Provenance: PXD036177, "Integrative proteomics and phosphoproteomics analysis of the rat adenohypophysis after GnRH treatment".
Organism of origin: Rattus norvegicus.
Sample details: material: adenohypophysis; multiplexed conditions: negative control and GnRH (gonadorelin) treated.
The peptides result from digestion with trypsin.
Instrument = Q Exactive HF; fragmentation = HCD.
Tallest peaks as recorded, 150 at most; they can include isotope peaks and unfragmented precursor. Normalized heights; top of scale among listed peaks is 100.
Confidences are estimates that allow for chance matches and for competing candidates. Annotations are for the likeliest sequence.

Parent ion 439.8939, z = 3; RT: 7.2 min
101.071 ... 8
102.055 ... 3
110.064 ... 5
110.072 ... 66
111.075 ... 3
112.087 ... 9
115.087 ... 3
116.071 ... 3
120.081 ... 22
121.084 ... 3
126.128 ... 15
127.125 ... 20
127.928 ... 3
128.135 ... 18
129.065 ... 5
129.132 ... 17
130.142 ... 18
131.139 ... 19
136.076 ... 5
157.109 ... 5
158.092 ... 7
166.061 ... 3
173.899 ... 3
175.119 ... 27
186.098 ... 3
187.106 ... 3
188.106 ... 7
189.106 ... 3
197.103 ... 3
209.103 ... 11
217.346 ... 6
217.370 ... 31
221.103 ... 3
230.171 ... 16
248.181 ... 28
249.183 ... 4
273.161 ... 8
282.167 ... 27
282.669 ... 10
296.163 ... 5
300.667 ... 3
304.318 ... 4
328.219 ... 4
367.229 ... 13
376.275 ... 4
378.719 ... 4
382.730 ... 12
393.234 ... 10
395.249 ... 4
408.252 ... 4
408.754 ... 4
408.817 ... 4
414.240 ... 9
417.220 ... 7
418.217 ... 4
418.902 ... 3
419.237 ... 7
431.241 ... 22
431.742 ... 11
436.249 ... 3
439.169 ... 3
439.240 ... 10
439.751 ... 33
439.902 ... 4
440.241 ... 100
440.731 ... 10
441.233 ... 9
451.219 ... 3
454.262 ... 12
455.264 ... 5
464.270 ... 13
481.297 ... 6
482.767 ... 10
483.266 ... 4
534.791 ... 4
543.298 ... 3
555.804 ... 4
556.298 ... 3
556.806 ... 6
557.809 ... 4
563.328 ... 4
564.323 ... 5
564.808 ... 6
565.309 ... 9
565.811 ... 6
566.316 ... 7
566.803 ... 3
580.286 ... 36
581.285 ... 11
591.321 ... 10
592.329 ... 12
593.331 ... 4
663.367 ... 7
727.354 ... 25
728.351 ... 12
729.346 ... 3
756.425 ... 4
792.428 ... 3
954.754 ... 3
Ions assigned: 175.119 (y(1)); 417.220 (y(3)); 580.286 (y(4)); 727.354 (y(5)); 367.229 (b(1)); 454.262 (b(2)); 591.321 (b(3)); 296.163 (b(3)^2); 157.109 (y(1)-H2O); 158.092 (y(1)-NH3); 436.249 (b(2)-H2O); 563.328 (a(3)); 101.071 (Imm-Q); 110.072 (Imm-H); 112.087 (Imm-R-NH3); 120.081 (Imm-F); 136.076 (Imm-Y); 230.171 (intact tag); 126.128 (reporter); 127.125 (reporter); 128.135 (reporter); 129.132 (reporter); 130.142 (reporter); 131.139 (reporter); 111.075 (Imm-H isotope); 121.084 (Imm-F isotope); 455.264 (b(2) isotope); 581.285 (y(4) isotope); 728.351 (y(5) isotope)
Likeliest peptide: [TMT6plex]-HSHFYNQR 0.99
Modifications: a TMT 6/10/11-plex tag on the N-terminus | Elemental formula: C56[13C]4H85N18[15N]O15 | Calculated mass: 1316.6577 Da